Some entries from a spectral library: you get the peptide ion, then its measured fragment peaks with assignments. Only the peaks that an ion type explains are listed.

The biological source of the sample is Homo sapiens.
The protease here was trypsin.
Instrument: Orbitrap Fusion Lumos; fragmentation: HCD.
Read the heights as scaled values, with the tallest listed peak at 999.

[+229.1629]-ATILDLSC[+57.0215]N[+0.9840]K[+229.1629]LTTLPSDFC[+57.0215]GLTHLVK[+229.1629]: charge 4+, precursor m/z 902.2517
[110.071] 352 = imm H
[120.080] 178 = imm F
[230.170] 437 = cleaved tag
[239.114] 86 = TH internal
[273.212] 95 = a1
[300.119] 124 = PSD internal
[301.208] 117 = b1
[363.248] 331 = y4++
[376.276] 719 = y1
[402.256] 134 = b2
[413.772] 226 = y5++
[475.344] 999 = y2
[498.823] 101 = y7++
[515.340] 188 = b3
[578.841] 79 = y8++
[588.428] 840 = y3
[628.419] 127 = b4
[652.375] 184 = y9++
[725.487] 647 = y4
[743.449] 614 = b5
[788.445] 231 = b10++
[796.794] 424 = y17+++
[801.935] 173 = y12++
[802.434] 221 = y12++ isotope
[826.535] 413 = y5
[844.984] 164 = b11++
[845.480] 186 = b11++ isotope
[856.533] 162 = b6
[895.505] 148 = b12++
[897.754] 82 = prec-H2O++++
[937.028] 119 = b13-H2O++
[937.533] 175 = b13-NH3++
[943.555] 135 = b7
[946.032] 223 = b13++
[959.516] 78 = y15++
[993.566] 204 = b14-H2O++
[996.644] 118 = y7
[1002.573] 563 = b14++
[1085.624] 109 = b16-H2O++
[1152.146] 143 = b17++
[1218.621] 583 = b9
[1225.665] 104 = b18++
[1432.761] 107 = b22-NH3++
[1602.855] 86 = y12
Posterior probability: 0.99